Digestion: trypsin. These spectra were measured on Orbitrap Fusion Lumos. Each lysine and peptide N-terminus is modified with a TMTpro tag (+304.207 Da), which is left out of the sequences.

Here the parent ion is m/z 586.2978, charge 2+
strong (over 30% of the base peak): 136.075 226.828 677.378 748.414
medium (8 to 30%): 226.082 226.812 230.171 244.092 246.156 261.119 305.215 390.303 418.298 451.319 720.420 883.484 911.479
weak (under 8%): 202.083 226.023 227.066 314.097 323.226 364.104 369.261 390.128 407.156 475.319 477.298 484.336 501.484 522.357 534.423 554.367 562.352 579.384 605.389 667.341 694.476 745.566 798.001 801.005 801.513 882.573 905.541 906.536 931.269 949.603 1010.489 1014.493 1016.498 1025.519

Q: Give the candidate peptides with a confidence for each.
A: IGSDAYNQ
Confidence: 0.99
Other contenders: none

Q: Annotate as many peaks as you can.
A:
y2	261.119
b1	418.298
b2	475.319
b3	562.352
b4	677.378
b5	748.414
b6	911.479
b7	1025.519
y2-NH3	244.092
y3-NH3	407.156
a1	390.303
a5	720.420
a6	883.484
Y immonium	136.075
tag ion	305.215

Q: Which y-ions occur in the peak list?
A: y2.

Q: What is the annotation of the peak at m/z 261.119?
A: The peak at m/z 261.119 comes from y2, that is, the last 2 residues (NQ), charge 1+.

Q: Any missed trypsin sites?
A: There are none.

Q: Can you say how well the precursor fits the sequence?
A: The expected m/z is 586.2994, making the error -2.7 ppm.